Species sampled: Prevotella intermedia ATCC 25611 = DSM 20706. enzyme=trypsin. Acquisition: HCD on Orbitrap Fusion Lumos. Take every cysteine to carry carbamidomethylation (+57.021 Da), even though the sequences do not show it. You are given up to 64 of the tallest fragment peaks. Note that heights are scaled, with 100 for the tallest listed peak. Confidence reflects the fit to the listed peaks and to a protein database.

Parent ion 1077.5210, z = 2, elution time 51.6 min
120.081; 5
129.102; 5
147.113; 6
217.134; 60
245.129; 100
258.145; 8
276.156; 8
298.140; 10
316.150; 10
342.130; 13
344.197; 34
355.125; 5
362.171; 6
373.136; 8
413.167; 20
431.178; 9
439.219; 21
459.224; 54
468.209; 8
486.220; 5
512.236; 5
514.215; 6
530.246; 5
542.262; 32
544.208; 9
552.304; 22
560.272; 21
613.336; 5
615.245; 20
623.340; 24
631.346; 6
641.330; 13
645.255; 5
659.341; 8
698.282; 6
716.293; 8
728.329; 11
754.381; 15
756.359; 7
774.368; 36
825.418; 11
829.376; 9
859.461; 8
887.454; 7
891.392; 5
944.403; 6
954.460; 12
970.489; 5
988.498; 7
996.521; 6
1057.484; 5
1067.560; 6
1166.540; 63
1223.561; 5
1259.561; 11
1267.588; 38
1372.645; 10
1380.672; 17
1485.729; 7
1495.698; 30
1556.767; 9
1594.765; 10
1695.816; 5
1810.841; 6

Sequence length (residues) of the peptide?
The peptide is 19 residues long.

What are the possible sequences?
PFVDTVDITPDEAMALYEK (99%)

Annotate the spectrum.
120.081 Imm-F; 129.102 y1-H2O; 147.113 y1; 217.134 a2; 245.129 b2; 258.145 y2-H2O; 276.156 y2; 298.140 VDT-H2O internal; 316.150 VDT internal; 342.130 PDE internal; 344.197 b3; 362.171 FVD internal; 413.167 PDEA internal; 431.178 DTVD internal; 439.219 y3; 459.224 b4; 542.262 b5-H2O; 544.208 PDEAM internal; 552.304 y4; 560.272 b5; 615.245 PDEAMA internal; 623.340 y5; 631.346 a6; 641.330 b6-H2O; 659.341 b6; 754.381 y6; 756.359 b7-H2O; 774.368 b7; 825.418 y7; 859.461 a8; 887.454 b8; 954.460 y8; 970.489 b9-H2O; 988.498 b9; 1166.540 y10; 1267.588 y11; 1380.672 y12; 1495.698 y13; 1594.765 y14; 1695.816 y15; 1810.841 y16

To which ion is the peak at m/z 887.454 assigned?
The ion at m/z 887.454 is b8, corresponding to the first 8 residues (PFVDTVDI), charge 1+.

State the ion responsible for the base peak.
The peak at m/z 245.129 belongs to b2, i.e. the first 2 residues (PF), charge 1+.

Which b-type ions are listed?
b2, b3, b4, b5, b6, b7, b8 and b9.